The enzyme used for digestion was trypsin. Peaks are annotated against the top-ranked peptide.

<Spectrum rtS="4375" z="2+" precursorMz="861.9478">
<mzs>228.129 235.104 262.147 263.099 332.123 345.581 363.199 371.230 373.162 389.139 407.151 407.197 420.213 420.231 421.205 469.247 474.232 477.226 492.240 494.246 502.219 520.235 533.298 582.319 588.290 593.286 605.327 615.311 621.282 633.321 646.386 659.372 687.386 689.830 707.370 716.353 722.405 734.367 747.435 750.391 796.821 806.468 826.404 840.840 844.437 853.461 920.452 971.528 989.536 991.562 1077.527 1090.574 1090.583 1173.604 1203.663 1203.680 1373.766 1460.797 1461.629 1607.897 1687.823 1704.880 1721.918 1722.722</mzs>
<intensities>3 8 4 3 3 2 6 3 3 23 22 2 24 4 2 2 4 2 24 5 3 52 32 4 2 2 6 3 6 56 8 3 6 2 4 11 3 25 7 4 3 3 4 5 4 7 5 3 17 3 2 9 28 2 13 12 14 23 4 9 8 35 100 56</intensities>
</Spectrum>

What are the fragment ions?
235.104  a2
262.147  y2
263.099  b2
332.123  b3-H2O
363.199  y3
389.139  b4-H2O
407.151  b4
420.213  y4
492.240  a5
502.219  b5-H2O
520.235  b5
533.298  y5
605.327  a6
615.311  b6-H2O
633.321  b6
646.386  y6
687.386  y14++
716.353  b7-H2O
722.405  y15-NH3++
734.367  b7
747.435  y7
844.437  y9-NH3
971.528  y10-H2O
989.536  y10
1077.527  b11
1090.583  y11
1203.663  y12
1373.766  y14
1460.797  y15
1607.897  y16

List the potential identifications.
1. DFSGILTQGGTILGTSR | 0.99

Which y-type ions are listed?
y2, y3, y4, y5, y6, y7, y10, y11, y12, y14, y15 and y16.

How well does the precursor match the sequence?
Calculation gives m/z 861.9547, hence an error of -8.0 ppm.

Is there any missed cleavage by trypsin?
None were missed.